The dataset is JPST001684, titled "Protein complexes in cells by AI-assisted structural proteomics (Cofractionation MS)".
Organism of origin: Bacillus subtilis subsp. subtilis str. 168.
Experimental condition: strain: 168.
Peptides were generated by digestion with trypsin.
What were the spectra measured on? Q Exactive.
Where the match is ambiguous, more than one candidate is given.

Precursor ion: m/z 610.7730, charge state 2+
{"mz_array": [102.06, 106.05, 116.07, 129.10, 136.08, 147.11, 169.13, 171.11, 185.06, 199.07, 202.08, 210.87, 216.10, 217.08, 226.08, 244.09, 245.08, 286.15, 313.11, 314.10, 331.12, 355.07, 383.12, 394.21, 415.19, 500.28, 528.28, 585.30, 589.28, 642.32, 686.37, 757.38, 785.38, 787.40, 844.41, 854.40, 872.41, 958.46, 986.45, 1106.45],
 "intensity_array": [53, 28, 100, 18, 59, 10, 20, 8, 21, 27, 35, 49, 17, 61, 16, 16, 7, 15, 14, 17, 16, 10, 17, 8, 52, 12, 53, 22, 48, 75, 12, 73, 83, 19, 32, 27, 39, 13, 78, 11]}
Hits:
- REEIGGE(+14.02)SNES (fairly high, 90%)
Chemical formula: C47H77N15O23
Calculated mass: 1219.5317 Da
Matched intensity: 64%
Protein match: Large ribosomal subunit protein uL16 (rplP, P14577)
Protein positions: 134-144
Protein's organism: Bacillus subtilis
Residues whose order the peaks leave open: R1-E2
What each peak is:
- 102.06: imm(E)
- 106.05: y1
- 171.11: int(IG)
- 202.08: int(SN)
- 216.10: int(NE-CO)
- 217.08: y2-H2O
- 226.08: int(NE-H2O)
- 244.09: int(NE)
- 286.15: b2
- 331.12: y3-H2O
- 415.19: b3
- 500.28: a4
- 528.28: b4
- 585.30: b5
- 642.32: b6
- 757.38: a7
- 785.38: b7
- 844.41: a8
- 854.40: b8-H2O
- 872.41: b8
- 958.46: a9
- 986.45: b9